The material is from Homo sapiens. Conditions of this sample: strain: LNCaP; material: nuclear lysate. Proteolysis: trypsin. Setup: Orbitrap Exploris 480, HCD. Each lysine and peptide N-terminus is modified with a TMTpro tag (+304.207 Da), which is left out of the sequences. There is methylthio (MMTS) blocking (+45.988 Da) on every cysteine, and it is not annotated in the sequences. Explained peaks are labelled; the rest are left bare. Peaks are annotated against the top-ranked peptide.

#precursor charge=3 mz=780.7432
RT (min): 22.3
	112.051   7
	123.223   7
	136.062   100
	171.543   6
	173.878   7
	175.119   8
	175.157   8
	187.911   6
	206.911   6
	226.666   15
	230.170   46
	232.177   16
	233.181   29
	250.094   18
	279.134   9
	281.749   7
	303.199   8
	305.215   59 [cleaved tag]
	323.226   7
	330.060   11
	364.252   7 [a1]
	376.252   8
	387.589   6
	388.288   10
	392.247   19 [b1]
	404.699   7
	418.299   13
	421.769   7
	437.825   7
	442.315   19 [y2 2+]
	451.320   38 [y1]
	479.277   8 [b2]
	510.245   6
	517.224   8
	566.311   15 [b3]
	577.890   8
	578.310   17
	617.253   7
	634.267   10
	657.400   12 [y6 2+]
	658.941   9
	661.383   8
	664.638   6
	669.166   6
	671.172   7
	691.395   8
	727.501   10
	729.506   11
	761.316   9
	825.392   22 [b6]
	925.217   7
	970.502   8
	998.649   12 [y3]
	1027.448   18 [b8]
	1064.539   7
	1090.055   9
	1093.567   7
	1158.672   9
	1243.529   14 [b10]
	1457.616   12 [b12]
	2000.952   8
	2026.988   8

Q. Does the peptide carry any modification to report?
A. No.

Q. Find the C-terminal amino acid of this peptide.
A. It is lysine (K).

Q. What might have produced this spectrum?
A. SSSGSDSDSEVDKK
Certainty: high, 99%

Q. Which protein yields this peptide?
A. Activated RNA polymerase II transcriptional coactivator p15 (SUB1, P53999), residues 11 to 24.